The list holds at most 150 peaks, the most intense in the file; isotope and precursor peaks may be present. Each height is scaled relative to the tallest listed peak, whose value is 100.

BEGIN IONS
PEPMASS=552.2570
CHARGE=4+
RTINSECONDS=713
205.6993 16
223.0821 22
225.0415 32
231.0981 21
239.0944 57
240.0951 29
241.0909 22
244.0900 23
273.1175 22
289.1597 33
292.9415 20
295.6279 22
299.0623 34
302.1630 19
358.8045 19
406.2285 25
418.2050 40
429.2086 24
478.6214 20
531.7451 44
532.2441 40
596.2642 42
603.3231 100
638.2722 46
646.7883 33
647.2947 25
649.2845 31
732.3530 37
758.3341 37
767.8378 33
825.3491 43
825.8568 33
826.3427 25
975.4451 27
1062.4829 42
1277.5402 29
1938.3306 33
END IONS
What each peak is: 289.1597 (y2+ +NR), 418.2050 (y3+ +E), 603.3231 (y5+ +GK), 302.1630 (y5++), 732.3530 (y6+ +E), 975.4451 (y8+ +NE), 1062.4829 (y9+ +S), 531.7451 (y9++), 596.2642 (y10++ +E), 646.7883 (y11++ +T), 767.8378 (y14++ +GGQ), 825.3491 (y15++ +D), 429.2086 (b5+), 638.2722 (y11-NH3++), 231.0981 (TE internal), 244.0900 (NE internal), 273.1175 (SGQ internal), 532.2441 (y9++ isotope), 647.2947 (y11++ isotope), 825.8568 (y15++ isotope)
Candidate: GVSGQKDGGQTESNEEGKENR (99%)
Modified residues: none; Monoisotopic mass: 2204.9894 Da; Precursor mass error: +4.3 ppm; Explained intensity: 61%; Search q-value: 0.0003; Protein: Ubiquitin-associated protein 2-like (UBAP2L, Q14157); Residues: 104-124; Organism: Homo sapiens; Order not shown by the fragments: G1-Q5, G8-Q10, N14-E15, G17-K18, N20-R21

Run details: Taxonomy: Homo sapiens. Sample conditions: strain: HEK293T; material: cells; genotype: wild type. For digestion, trypsin was used. Data were collected with HCD fragmentation on Q Exactive.